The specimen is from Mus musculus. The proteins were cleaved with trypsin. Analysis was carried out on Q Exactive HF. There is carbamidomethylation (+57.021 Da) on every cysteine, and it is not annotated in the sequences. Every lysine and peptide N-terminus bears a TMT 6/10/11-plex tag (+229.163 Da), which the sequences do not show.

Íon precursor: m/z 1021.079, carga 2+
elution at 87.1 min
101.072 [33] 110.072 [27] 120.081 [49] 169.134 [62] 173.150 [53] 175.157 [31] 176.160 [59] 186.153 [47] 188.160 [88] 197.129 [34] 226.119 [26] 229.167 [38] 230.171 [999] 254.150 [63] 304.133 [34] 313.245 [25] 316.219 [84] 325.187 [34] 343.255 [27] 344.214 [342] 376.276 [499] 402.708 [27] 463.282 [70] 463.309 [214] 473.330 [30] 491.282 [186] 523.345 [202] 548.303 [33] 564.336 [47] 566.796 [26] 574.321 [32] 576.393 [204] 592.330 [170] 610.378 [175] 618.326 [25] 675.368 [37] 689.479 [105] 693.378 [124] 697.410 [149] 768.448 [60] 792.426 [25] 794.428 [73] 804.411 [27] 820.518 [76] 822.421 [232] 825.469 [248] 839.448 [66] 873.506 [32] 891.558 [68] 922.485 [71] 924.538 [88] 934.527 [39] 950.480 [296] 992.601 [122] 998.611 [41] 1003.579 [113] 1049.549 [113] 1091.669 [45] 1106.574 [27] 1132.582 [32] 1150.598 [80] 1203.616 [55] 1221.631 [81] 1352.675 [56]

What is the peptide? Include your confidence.
NFTTEQVTAMLLSK (almost certain)

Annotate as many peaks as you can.
y1 +K 376.276 | y2 +S 463.309 | y3 +L 576.393 | y4 +L 689.479 | y5 +M 820.518 | y6 +A 891.558 | y7 +T 992.601 | y8 +V 1091.669 | b1 +N 344.214 | b2 +F 491.282 | b3 +T 592.330 | b4 +T 693.378 | b5 +E 822.421 | b6 +Q 950.480 | b7 +V 1049.549 | b8 +T 1150.598 | b9 +A 1221.631 | b10 +M 1352.675 | b3-H2O 574.321 | b4-H2O 675.368 | b5-H2O 804.411 | b8-H2O 1132.582 | b9-H2O 1203.616 | a1 316.219 | a3 564.336 | a5 794.428 | a6 922.485 | internal TAM 304.133 | imm. Q 101.072 | imm. F 120.081 | cleaved tag 230.171

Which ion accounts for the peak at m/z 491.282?
The peak at m/z 491.282 is assigned to b2, which represents the first 2 residues (NF), charge 1+.

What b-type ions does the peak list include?
b1, b2, b3, b4, b5, b6, b7, b8, b9 and b10.

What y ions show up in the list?
y1, y2, y3, y4, y5, y6, y7 and y8.

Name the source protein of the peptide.
Heat shock 70 kDa protein 4 (Hspa4, Q61316), residues 111 to 124.